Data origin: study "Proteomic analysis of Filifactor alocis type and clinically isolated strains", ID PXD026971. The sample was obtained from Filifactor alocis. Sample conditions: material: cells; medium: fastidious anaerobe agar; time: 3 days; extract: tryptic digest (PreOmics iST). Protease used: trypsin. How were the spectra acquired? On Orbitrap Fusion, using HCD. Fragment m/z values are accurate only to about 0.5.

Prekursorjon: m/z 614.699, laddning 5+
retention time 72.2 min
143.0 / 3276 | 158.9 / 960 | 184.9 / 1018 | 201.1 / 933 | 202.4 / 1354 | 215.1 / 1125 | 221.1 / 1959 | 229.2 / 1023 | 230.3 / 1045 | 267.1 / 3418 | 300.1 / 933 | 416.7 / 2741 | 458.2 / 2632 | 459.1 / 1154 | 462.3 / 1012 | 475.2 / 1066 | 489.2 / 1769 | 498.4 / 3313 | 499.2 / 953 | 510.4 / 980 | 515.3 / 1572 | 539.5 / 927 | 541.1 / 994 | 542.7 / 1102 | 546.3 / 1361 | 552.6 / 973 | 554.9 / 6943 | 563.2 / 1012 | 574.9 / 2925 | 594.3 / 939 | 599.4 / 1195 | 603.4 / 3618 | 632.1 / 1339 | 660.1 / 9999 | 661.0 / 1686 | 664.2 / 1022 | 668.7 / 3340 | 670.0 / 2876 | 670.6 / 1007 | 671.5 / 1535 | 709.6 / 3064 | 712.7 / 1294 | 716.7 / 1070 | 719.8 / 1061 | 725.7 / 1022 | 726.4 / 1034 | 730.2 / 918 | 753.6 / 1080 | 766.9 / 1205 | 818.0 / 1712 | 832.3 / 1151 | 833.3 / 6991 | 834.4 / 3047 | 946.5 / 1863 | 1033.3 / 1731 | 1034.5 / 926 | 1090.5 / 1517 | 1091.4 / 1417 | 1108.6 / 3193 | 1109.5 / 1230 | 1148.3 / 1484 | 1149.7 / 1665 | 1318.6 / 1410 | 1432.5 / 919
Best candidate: EHVETVHYLPMNDSVGLDSIYAHDSLK
Posterior probability: 99%
PTMs: none
Intensity explained: 57%
Backbone bonds with an ion: 15 of 26
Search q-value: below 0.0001
Species: Filifactor alocis
Observed mass: 3068.459 Da
Order taken from the database: E1-H2, V3-H7, D13-S14, G16-L17, Y21-A22, D24-K27
Peak annotations: 660.1 y12++, 833.3 y7, 554.9 b9++, 603.4 b10++, 267.1 b2, 668.7 b11++, 498.4 b8++, 1108.6 b9, 709.6 y13++, 834.4 y7 13C, 574.9 y10++, 416.7 b7++, 946.5 y8, 1033.3 y9, 818.0 b14-H2O++, 1090.5 b9-H2O, 1148.3 y10, 1318.6 y12, 1109.5 b9 13C, 599.4 y5, 832.3 b7, 725.7 b12++, 462.3 y4, 300.1 y5++